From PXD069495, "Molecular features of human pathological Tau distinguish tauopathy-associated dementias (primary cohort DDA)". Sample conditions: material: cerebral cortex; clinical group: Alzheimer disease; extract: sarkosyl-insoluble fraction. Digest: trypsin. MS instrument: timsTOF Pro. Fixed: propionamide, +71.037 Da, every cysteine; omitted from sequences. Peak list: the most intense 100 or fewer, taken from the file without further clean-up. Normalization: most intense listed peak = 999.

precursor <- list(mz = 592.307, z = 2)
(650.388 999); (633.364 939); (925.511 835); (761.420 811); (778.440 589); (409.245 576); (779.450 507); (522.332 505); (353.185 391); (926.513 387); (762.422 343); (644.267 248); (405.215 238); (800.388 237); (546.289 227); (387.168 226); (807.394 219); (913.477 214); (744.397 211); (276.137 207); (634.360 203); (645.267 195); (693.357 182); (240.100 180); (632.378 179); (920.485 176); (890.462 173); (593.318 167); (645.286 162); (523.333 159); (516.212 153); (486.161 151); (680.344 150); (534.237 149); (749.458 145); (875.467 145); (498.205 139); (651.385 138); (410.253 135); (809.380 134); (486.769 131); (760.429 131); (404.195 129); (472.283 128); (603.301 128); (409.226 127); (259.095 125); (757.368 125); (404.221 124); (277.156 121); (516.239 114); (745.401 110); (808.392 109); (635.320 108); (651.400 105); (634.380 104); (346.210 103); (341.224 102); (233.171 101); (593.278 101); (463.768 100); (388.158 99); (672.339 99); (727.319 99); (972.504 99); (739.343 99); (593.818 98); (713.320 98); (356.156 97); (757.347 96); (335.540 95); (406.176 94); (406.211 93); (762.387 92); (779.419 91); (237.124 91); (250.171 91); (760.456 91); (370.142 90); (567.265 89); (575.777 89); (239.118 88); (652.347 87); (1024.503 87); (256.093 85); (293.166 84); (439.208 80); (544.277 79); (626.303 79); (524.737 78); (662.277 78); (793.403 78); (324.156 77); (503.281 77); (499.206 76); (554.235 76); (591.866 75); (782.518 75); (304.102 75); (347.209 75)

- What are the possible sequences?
  EEFQQLYVK [confident]

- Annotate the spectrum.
  259.095 (b2), 388.158 (b3-H2O), 404.195 (int. FQQ), 405.215 (int. QLY), 409.245 (y3), 410.253 (y3 isotope), 516.212 (b4-H2O), 522.332 (y4), 523.333 (y4 isotope), 633.364 (y5-NH3), 644.267 (b5-H2O), 645.267 (b5-H2O isotope), 650.388 (y5), 662.277 (b5), 757.347 (b6-H2O), 761.420 (y6-NH3), 762.422 (y6-NH3 isotope), 778.440 (y6), 779.450 (y6 isotope), 925.511 (y7), 926.513 (y7 isotope)

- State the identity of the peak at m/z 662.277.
  Identity of m/z 662.277: b5 - the first 5 residues (EEFQQ), charge 1+.

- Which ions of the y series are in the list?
  y3, y4, y5, y6 and y7.

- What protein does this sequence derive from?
  Visinin-like protein 1 (VSNL1, P62760), residues 46 to 54.